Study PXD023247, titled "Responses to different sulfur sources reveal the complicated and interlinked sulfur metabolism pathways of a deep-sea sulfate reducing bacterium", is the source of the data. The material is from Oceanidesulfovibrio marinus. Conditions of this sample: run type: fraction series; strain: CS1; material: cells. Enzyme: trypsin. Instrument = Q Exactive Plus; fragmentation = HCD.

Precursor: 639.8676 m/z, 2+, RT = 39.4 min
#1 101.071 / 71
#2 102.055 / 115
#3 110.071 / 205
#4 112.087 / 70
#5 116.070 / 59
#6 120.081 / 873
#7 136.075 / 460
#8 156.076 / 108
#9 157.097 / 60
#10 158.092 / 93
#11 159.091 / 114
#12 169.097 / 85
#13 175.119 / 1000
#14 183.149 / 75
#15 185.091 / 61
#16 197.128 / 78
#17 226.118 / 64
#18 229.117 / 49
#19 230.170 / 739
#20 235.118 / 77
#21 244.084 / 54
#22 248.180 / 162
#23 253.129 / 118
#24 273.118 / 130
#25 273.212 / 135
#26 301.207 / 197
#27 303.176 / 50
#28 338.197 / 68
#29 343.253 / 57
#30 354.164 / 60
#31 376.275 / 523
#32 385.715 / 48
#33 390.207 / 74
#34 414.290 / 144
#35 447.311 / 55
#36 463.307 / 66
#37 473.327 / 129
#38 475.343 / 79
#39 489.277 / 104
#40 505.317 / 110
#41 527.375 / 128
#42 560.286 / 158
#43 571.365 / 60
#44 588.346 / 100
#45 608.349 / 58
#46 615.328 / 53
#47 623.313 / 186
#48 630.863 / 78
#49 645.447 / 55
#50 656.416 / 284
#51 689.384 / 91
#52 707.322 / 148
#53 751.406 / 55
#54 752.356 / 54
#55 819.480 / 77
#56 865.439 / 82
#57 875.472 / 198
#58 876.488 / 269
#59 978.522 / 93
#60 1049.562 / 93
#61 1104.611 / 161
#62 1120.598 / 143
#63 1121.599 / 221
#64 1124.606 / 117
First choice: (tmt)-ALLEYGLDR
Est. probability: 0.99
Mods: a TMT 6/10/11-plex tag on the N-terminus; Monoisotopic mass: 1277.7182 Da; Precursor mass error: +1.9 ppm; Share of listed intensity explained: 43%; Bonds covered: 6 of 8; Residues whose order the peaks leave open: G6-D8
What each peak is: {"immonium E": 102.055, "immonium R-NH3": 112.087, "immonium Y": 136.075, "y1-NH3": 158.092, "y1": 175.119, "intact tag": 230.170, "y2-NH3": 273.118, "a1": 273.212, "b1": 301.207, "b2": 414.290, "b3": 527.375, "y5": 623.313, "precursor-H2O²⁺": 630.863, "b4": 656.416, "y6": 752.356, "b5": 819.480, "y7": 865.439, "y8": 978.522, "b8": 1104.611}
Looks chimeric with: (tmt)-GGTDM(ox)FADPSFQLGAR/3 at m/z 638.98, with y3 303.176, b4 560.286, b5 707.322, y8 875.472